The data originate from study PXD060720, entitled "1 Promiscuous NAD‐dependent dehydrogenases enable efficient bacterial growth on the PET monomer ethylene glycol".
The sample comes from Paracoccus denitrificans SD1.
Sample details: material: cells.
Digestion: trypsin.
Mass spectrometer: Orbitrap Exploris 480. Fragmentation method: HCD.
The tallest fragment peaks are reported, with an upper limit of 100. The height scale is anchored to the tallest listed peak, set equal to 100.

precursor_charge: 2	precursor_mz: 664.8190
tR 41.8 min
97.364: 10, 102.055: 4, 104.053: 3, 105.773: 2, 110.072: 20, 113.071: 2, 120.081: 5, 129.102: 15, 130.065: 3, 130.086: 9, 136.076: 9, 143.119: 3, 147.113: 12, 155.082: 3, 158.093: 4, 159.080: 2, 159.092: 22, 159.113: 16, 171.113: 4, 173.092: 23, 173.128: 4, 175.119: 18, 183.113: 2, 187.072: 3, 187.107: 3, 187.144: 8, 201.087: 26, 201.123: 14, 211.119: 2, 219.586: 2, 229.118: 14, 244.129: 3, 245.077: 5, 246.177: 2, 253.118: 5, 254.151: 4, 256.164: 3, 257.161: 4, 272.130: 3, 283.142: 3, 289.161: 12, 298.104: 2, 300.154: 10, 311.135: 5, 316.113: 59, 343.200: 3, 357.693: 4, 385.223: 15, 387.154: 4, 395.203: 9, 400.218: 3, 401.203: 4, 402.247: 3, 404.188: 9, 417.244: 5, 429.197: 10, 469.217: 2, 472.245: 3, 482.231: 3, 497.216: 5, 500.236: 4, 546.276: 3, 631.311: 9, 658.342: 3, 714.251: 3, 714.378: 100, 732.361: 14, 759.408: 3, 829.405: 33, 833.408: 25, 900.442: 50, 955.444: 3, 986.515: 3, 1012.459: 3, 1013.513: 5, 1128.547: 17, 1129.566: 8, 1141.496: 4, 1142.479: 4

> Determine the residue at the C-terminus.
Arginine [R].

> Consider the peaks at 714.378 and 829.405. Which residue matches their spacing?
The spacing comes out at 115.027. That corresponds to aspartate (D), residue mass 115.027.

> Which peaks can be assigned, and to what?
mz,ion
175.119,y1
417.244,y3
714.378,y6
357.693,y6++
829.405,y7
900.442,y8
1128.547,y10
201.087,b2
316.113,b3
429.197,b4
500.236,b5
158.093,y1-NH3
400.218,y3-NH3
298.104,b3-H2O
173.092,a2
401.203,a4
187.072,internal AD
201.123,internal DL-CO
229.118,internal DL
245.077,internal ED
300.154,internal DLA
102.055,imm(E)

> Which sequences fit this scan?
AEDLADPAELER (confident)

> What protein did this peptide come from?
Cobaltochelatase subunit CobT (Pden_2191, A1B439), residues 315 to 326.

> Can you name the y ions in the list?
y1, y3, y6, y7, y8 and y10.

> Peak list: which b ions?
b2, b3, b4 and b5.